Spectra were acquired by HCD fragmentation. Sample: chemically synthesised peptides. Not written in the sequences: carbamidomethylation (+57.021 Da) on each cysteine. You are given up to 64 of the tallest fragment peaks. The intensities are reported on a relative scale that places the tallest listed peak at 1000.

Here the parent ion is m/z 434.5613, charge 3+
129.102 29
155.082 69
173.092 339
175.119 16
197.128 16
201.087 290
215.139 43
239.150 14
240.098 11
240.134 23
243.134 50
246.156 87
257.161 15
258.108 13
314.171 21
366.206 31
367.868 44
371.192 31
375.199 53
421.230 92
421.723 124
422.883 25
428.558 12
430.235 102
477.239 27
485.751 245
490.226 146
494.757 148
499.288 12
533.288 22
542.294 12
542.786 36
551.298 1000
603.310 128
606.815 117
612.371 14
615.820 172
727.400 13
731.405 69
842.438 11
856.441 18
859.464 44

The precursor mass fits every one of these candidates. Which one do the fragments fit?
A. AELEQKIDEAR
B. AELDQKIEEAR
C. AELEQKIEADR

A - AELEQKIDEAR. Ion matches (b and y): 14 for A, 8 for B and 12 for C.

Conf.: 0.99
Peak labels: a2 (173.09), y1 (175.12), b2 (201.09), int EL-CO (215.14), int EQ-H2O (240.10), int EL (243.13), y2 (246.16), int QK (257.16), int EQ (258.11), b3 (314.17), y6²⁺ (366.21), y9³⁺ (367.87), int LEQ (371.19), y3 (375.20), y7-H2O²⁺ (421.23), y7-NH3²⁺ (421.72), p-H2O³⁺ (428.56), y7²⁺ (430.24), y8-H2O²⁺ (485.75), y4 (490.23), y8²⁺ (494.76), int LEQK (499.29), y9-H2O²⁺ (542.29), y9-NH3²⁺ (542.79), y9²⁺ (551.30), y5 (603.31), y10-H2O²⁺ (606.82), y10²⁺ (615.82), y6 (731.41), y7-NH3 (842.44), y7 (859.46)